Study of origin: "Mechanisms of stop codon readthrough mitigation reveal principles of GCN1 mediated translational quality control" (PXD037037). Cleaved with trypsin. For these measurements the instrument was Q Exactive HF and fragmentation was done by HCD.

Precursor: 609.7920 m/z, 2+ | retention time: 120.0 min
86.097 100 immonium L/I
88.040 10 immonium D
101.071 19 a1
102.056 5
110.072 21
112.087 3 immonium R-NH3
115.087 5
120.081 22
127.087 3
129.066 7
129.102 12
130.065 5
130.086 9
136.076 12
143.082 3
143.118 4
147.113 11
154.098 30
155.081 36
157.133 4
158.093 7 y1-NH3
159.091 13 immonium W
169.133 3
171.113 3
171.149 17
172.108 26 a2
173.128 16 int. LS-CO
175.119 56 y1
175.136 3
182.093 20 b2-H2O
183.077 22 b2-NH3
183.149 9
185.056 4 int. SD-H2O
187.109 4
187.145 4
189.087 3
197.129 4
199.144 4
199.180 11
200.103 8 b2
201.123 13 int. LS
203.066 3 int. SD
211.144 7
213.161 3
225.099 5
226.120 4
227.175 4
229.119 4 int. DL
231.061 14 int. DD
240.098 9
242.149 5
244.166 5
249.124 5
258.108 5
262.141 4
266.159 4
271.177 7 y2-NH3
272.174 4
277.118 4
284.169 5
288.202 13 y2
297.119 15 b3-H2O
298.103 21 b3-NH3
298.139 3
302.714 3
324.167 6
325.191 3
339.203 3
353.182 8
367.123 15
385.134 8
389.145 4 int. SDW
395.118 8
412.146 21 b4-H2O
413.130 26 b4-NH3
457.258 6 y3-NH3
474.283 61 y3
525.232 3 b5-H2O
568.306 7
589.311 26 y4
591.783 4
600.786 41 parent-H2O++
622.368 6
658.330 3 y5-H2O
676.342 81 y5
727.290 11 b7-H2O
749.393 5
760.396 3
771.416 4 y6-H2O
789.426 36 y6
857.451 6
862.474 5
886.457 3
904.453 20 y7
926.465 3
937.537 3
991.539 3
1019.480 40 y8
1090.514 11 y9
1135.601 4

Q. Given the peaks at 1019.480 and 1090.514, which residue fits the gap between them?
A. That is a gap of 71.034, so it matches alanine (A) (residue mass 71.037).

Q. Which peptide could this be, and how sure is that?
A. {"QADDLSDWLR": 0.99}

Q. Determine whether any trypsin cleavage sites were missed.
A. Zero missed sites.

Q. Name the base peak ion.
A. The peak at m/z 86.097 belongs to immonium L/I, i.e. the immonium ion of leucine or isoleucine.

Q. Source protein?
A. Spectrin beta chain (sma-1, G5EFW3, Caenorhabditis elegans), residues 3262 to 3271.